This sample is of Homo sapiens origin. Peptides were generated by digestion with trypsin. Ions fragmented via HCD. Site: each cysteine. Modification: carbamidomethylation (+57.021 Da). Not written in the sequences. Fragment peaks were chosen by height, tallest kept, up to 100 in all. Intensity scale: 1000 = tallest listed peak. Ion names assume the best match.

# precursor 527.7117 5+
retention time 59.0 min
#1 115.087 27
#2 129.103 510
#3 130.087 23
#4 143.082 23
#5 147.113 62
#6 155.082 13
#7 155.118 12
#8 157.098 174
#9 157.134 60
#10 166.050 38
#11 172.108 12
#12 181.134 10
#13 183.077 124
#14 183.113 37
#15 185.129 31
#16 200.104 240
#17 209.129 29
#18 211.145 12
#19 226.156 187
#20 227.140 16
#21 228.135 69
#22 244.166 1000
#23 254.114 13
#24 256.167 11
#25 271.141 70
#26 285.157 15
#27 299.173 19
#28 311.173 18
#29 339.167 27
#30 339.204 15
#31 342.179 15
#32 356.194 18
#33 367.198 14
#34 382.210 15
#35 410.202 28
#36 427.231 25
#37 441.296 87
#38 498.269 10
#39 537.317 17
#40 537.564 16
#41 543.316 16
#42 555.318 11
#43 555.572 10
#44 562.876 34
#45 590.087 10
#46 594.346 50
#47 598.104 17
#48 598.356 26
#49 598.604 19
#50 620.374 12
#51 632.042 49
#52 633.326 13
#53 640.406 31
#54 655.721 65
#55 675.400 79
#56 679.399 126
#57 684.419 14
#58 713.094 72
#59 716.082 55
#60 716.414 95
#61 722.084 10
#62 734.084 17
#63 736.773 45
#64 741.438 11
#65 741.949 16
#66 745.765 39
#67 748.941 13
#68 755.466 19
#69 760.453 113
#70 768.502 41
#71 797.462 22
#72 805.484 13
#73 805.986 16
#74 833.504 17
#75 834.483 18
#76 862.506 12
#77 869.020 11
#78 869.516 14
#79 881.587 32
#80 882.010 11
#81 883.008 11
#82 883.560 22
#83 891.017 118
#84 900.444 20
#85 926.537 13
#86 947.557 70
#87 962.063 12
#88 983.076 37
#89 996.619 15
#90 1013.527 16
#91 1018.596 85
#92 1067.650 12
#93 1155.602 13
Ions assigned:
147.113: y1 +K
244.166: y2 +P
543.316: y5 +AID
755.466: y7 +VL
883.560: y8 +K
562.876: y10 2+ +LK
741.949: y14 2+
675.400: y19 3+
713.094: y20 3+ +L
736.773: y21 3+ +A
760.453: y22 3+ +A
157.098: b2 +GV
228.135: b3 +A
356.194: b4 +Q
427.231: b5 +A
498.269: b6 +A
130.087: y1-NH3
226.156: y2-H2O
227.140: y2-NH3
339.167: b4-NH3
410.202: b5-NH3
129.103: a2
115.087: int(AA-CO)
143.082: int(AA)
157.134: int(AL-CO)
172.108: int(AQ-CO)
185.129: int(AL)
200.104: int(AQ)
256.167: int(AAL)
271.141: int(AQA)
285.157: int(LGN)
299.173: int(VAQ)
342.179: int(AQAA)
Match: GVAQAALGNLEKATADLKKVLAIDPK, 99%
PTMs: none; Matched intensity: 63%; Backbone bonds with an ion: 13 of 25; From protein: FK506-binding protein-like (FKBPL, Q9UIM3); Protein positions: 293-318; Taxon: Homo sapiens; Measured neutral mass: 2633.522 Da; Order not fixed by the main ion series: G1-V2, G8-K12, A13-D16, L17-K18, V20-L21, A22-D24